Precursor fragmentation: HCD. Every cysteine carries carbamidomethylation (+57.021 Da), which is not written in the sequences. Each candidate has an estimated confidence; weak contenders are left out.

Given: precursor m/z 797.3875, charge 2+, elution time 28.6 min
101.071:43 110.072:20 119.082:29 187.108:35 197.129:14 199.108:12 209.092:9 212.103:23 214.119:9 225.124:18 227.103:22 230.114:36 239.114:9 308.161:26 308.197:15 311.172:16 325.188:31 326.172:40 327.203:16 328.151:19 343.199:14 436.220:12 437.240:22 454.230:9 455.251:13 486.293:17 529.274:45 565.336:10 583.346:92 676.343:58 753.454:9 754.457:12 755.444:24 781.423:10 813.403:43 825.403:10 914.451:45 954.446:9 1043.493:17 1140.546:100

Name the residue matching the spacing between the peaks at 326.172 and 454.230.
That is a gap of 128.058, so it matches glutamine (Q) (residue mass 128.059).

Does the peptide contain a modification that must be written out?
Yes, the peptide carries cyclisation to pyroglutamate on the N-terminus.

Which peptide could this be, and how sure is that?
1) (pyro)-QLTQPETHFGREPA - very high

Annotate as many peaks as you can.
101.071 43 immonium Q
110.072 20 immonium H
119.082 29 none
187.108 35 y2
197.129 14 a2
199.108 12 internal PE-CO
209.092 9 internal PE-H2O
212.103 23 internal TQ-H2O
214.119 9 none
225.124 18 b2
227.103 22 internal PE
230.114 36 internal TQ
239.114 9 internal TH
308.161 26 b3-H2O
308.197 15 none
311.172 16 none
325.188 31 internal LTQ-H2O
326.172 40 b3
327.203 16 none
328.151 19 internal PET
343.199 14 internal LTQ
436.220 12 b4-H2O
437.240 22 none
454.230 9 b4
455.251 13 none
486.293 17 none
529.274 45 y5
565.336 10 none
583.346 92 none
676.343 58 y6
753.454 9 none
754.457 12 none
755.444 24 none
781.423 10 none
813.403 43 y7
825.403 10 none
914.451 45 y8
954.446 9 none
1043.493 17 y9
1140.546 100 y10

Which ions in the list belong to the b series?
b2, b3 and b4.

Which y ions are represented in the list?
y2, y5, y6, y7, y8, y9 and y10.

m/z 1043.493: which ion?
For m/z 1043.493, the assignment is y9: the last 9 residues (ETHFGREPA), charge 1+.

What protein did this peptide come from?
Drebrin-like protein (DBNL, Q9UJU6), residues 289 to 302.